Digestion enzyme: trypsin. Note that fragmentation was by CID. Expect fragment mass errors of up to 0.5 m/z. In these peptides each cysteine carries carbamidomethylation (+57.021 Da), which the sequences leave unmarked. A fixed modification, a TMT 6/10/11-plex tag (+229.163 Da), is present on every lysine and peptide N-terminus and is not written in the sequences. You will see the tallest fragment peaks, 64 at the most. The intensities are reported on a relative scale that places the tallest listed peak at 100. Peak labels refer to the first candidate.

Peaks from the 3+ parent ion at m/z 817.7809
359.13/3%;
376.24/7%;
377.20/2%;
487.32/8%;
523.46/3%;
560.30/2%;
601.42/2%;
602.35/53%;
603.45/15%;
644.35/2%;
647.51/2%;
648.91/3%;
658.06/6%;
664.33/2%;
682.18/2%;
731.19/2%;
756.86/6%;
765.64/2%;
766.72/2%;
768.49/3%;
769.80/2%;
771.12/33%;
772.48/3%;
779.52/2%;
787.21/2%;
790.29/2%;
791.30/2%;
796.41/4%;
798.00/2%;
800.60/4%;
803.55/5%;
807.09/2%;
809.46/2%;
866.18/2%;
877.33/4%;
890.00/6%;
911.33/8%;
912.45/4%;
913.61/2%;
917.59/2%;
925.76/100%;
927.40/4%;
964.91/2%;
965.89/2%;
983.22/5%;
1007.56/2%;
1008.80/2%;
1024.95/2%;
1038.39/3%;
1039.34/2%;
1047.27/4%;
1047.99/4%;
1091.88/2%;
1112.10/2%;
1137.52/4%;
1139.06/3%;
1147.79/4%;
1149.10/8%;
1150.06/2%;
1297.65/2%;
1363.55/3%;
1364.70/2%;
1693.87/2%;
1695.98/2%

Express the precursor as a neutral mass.
2450.321 Da, obtained as 3 × (m/z − 1.00728).

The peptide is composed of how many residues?
Its length is 17 residues.

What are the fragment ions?
376.24	y1 +K
602.35	y3 +PE
911.33	y6 +PPD
1137.52	y8 +PE
647.51	y9²⁺ +R
983.22	y15²⁺
1047.27	y16²⁺ +Q
658.06	b9²⁺
771.12	b11²⁺ +PE
925.76	b14²⁺ +PPD
796.41	y5-H2O
560.30	y8-H2O²⁺
648.91	b9-H2O²⁺
377.20	y1 isotope
603.45	y3 isotope
912.45	y6 isotope

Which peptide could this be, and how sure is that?
- EQPFSQVLRPEPPDPEK: 99%

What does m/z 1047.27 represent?
m/z 1047.27 is due to y16²⁺, that is, the last 16 residues (QPFSQVLRPEPPDPEK), charge 2+.

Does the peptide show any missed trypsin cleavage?
There are none.

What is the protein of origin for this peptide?
Protein FAM53C (FAM53C, Q9NYF3), residues 89 to 105.

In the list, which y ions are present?
y1, y3, y6, y8, y9, y15 and y16.